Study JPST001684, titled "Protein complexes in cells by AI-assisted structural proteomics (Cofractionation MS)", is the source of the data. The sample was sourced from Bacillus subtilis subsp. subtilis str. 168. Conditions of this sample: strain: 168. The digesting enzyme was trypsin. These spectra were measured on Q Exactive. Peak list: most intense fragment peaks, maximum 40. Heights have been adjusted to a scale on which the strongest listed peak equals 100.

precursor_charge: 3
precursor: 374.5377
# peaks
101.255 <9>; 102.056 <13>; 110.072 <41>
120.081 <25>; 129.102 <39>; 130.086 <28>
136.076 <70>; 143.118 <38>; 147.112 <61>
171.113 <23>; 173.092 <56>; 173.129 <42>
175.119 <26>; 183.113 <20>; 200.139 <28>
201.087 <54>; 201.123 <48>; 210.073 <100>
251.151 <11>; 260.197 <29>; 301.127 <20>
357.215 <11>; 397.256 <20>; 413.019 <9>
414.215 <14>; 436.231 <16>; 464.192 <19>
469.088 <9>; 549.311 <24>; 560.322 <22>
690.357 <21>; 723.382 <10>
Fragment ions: 102.056: Imm-E; 110.072: Imm-H; 129.102: y1-H2O; 130.086: y1-NH3; 136.076: Imm-Y; 143.118: a2; 147.112: y1; 171.113: b2; 260.197: y2; 397.256: y3; 414.215: YHI internal; 464.192: YYH internal; 560.322: y4; 723.382: y5
Top hit: VAEVYYHIK
Certainty: almost certain
Calculated monoisotopic mass: 1120.5917 Da
Intensity explained: 45%
Bonds covered: 6 of 8
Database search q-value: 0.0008
Protein match: Response regulator aspartate phosphatase J (rapJ, O34327)
Position in protein: 145-153
Protein's organism: Bacillus subtilis
Precursor neutral mass: 1120.591 Da
Residues the ladder does not order: V1-A2, E3-V4